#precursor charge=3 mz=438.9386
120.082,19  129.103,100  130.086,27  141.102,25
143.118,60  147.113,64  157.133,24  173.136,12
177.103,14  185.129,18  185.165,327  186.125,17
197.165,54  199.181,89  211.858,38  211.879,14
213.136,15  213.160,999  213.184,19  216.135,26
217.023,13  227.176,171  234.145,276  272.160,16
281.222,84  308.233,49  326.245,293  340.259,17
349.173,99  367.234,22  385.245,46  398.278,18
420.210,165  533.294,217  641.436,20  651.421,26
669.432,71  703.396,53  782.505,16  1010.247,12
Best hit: [Carbamidomethyl]-KVLLTGILADSK (moderate) or K[Carbamidomethyl]VLLTGILADSK (very low)
The doubt is over which residue is modified.
Protein match: (R)-2-hydroxyisocaproyl-CoA dehydratase beta subunit (hadC, Q5U923)
Protein positions: 231-242
Taxon: Clostridioides difficile
Observed mass: 1313.794 Da
Labelled peaks (top candidate):
147.113	y1 +K
234.145	y2 +S
349.173	y3 +D
420.210	y4 +A
533.294	y5 +L
703.396	y7 +GI
186.125	b1 +[Carbamidomethyl]-K
398.278	b3 +VL
669.432	b6 +LTG
782.505	b7 +I
129.103	y1-18
130.086	y1-17
216.135	y2-18
651.421	b6-18
641.436	a6
272.160	internal LTG
326.245	internal VLL
385.245	internal LLTG

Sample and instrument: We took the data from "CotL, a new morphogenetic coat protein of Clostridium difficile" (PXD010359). The sample under study is from Clostridioides difficile 630. Recorded for this sample: strain: 630; material: spores; extract: total spore proteins, urea 8 M. Proteins were proteolysed with trypsin. Spectra were recorded on Q Exactive HF using HCD fragmentation.